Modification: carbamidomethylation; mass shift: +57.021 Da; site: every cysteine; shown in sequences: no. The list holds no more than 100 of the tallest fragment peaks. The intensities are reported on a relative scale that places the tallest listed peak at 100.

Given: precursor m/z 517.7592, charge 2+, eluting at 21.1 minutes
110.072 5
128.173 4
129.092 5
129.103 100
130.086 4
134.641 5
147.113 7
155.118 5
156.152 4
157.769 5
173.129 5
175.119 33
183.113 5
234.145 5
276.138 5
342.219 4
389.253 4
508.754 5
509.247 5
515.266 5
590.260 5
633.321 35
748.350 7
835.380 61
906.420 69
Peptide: KASDSELER (0.99)
Modifications: none; Formula: C41H71N13O18; Monoisotopic mass: 1033.5040 Da; Explained intensity: 55%; Backbone bonds with an ion: 5 of 8; Protein match: Plectin (PLEC, Q15149); Location: 2037-2045; Taxon: Homo sapiens; Observed mass: 1033.504 Da; Order taken from the database: S5-E8
Labelled peaks: [(175.119, "y1"), (183.113, "b2-NH3"), (508.754, "p-H2O 2+"), (509.247, "p-NH3 2+"), (633.321, "y5"), (748.350, "y6"), (835.380, "y7"), (906.420, "y8")]

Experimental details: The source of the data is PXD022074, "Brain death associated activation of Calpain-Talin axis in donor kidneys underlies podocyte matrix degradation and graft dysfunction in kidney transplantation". The sample was prepared from Homo sapiens. Conditions of this sample: run type: fraction series; material: kidney cortex biopsy, pooled; fraction: gel slice 05. Proteolytic enzyme: trypsin. The peptides were measured on Q Exactive HF.